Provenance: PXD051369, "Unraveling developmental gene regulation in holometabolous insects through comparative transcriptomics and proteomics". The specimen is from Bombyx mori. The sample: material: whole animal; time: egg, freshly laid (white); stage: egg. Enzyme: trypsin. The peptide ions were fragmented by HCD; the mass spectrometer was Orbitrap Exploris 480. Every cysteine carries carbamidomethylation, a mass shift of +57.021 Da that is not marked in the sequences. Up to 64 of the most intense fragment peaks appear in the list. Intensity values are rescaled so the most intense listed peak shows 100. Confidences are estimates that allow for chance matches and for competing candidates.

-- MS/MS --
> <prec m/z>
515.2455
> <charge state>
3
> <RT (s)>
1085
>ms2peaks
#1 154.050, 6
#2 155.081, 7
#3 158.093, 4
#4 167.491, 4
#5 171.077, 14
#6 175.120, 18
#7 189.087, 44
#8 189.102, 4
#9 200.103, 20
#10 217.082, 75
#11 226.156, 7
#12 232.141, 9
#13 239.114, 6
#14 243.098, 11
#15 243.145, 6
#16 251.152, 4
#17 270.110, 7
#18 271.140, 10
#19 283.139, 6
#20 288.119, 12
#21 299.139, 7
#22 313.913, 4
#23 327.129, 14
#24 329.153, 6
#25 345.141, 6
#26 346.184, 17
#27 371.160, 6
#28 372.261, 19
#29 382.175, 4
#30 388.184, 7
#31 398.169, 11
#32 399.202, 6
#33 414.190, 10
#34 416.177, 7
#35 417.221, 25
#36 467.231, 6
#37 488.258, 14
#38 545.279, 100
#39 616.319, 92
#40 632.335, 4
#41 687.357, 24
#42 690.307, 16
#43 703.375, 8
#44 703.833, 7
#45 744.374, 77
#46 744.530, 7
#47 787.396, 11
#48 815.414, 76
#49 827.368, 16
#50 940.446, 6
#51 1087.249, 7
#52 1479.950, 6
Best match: HTVEHLHEEQER
Match probability: 0.90
Chemical formula: C64H98N22O23
Calculated mass: 1542.7175 Da
Precursor mass error: -1.8 ppm
Bonds covered: 7 of 11
Measured neutral mass: 1542.715 Da
Order taken from the database: V3-E4, E8-E11
Assigned peaks:
158.093	y1-NH3
175.120	y1
239.114	b2
414.190	y6++
467.231	b4
690.307	y5
703.833	y11++
827.368	y6
940.446	y7